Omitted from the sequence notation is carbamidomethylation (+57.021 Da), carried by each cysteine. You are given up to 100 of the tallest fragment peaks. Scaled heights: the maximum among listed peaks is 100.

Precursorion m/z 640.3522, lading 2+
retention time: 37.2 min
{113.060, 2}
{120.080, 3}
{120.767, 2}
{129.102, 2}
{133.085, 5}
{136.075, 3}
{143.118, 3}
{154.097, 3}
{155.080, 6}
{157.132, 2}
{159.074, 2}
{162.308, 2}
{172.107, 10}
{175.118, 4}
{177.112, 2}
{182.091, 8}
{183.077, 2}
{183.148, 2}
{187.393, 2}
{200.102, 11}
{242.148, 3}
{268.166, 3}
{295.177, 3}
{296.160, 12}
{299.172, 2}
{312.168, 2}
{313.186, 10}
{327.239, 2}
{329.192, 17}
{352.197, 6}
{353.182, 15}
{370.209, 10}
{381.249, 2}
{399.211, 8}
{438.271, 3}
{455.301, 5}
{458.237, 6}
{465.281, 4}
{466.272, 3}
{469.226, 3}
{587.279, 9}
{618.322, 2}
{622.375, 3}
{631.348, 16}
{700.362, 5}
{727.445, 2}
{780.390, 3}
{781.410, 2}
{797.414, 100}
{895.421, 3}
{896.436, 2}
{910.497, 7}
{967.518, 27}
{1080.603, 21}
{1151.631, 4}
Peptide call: QALGLPLEEPGR, probability 99%
Formula: C56H94N16O18 | Precursor error: -2.6 ppm | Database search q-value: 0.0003 | Order not shown by the fragments: P10-G11
Marked peaks: 797.414 y7, 967.518 y9, 1080.603 y10, 329.192 y3, 631.348 parent-H2O^2+, 353.182 b4-NH3, 296.160 b3-NH3, 200.102 b2, 172.107 a2, 370.209 b4, 313.186 b3, 587.279 y5, 399.211 y7^2+, 182.091 b2-H2O, 910.497 y8, 458.237 y4, 352.197 b4-H2O, 155.080 int PG, 700.362 y6, 175.118 y1, 465.281 b5-H2O, 1151.631 y11, 780.390 y7-NH3, 242.148 int ALG, 295.177 b3-H2O, 268.166 int GLP, 469.226 int PLEE, 312.168 y3-NH3, 381.249 int LGLP, 183.077 b2-NH3

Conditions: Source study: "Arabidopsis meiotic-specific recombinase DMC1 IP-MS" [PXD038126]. Organism(s): Arabidopsis thaliana. Anti-FLAG immunoprecipitation; reduction with DTT, acrylamide alkylation, FASP trypsin digestion; nanoLC (EASY-nLC 1200, C18) coupled to Orbitrap Fusion Lumos, HCD data-dependent MS/MS; Proteome Discoverer/Mascot search with lysine ubiquitination. The proteins had been digested by trypsin. Mass spectrometer Orbitrap Fusion Lumos, fragmentation HCD.